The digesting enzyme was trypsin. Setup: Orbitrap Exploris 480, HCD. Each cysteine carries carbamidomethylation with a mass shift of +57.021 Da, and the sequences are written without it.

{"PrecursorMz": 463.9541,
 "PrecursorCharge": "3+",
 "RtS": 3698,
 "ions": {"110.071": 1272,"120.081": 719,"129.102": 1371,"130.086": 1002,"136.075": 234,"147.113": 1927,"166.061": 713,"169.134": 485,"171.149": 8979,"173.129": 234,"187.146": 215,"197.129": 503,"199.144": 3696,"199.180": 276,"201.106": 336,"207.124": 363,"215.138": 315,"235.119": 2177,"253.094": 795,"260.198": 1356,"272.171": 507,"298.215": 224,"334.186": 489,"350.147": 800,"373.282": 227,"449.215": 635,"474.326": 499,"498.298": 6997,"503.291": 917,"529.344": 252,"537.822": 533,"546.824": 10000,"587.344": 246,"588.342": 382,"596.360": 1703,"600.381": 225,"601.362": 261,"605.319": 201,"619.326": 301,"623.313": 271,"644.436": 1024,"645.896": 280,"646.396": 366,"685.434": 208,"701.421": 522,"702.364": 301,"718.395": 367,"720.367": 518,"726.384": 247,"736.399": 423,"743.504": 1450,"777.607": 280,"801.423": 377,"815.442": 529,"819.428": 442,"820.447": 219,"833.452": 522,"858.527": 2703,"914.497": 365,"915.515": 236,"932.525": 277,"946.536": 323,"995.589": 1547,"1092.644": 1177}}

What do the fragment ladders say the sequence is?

With a charge of 3+, the precursor at m/z 463.9541 amounts to 1388.840 Da as a neutral molecule.

y ladder, starting at 19.018 for water plus a proton, read from the C-terminus:
y1 147.113: +128.095 = K
y2 260.198: +113.085 = L/I
y3 373.282: +113.084 = L/I
y4 474.326: +101.044 = T
y6 644.436: +170.110 = a gap, perhaps A + V, or G + L/I
y7 743.504: +99.068 = V
y8 858.527: +115.023 = D
y9 995.589: +137.062 = H
y10 1092.644: +97.055 = P
From the last y ion to the whole peptide (MH+): 297.20 = a stretch of undetermined residues

We read the b series from the N-terminus, starting from a proton (1.007):
b2 199.144: +198.137 = perhaps V + V
b3 298.215: +99.071 = V

Sequence with mass gaps: <198.137>VPHDV<170.110>TLLK. L is written for L/I.

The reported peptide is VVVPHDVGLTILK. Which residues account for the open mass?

198.137: VV, 198.137 by calculation
170.110: GL, 170.106 by calculation
The whole peptide comes to 1388.839 Da, against 1388.840 measured.

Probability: 99%
Labelled peaks:
  147.113 y1
  260.198 y2
  373.282 y3
  187.146 y3++
  474.326 y4
  644.436 y6
  743.504 y7
  858.527 y8
  995.589 y9
  498.298 y9++
  1092.644 y10
  546.824 y10++
  596.360 y11++
  645.896 y12++
  199.144 b2
  298.215 b3
  129.102 y1-H2O
  130.086 y1-NH3
  537.822 y10-H2O++
  171.149 a2
  169.134 internal VP-CO
  197.129 internal VP
  207.124 internal PH-CO
  215.138 internal LT
  235.119 internal PH
  253.094 internal HD
  334.186 internal VPH
  350.147 internal PHD
  449.215 internal VPHD
  110.071 H immonium
  646.396 y12++ isotope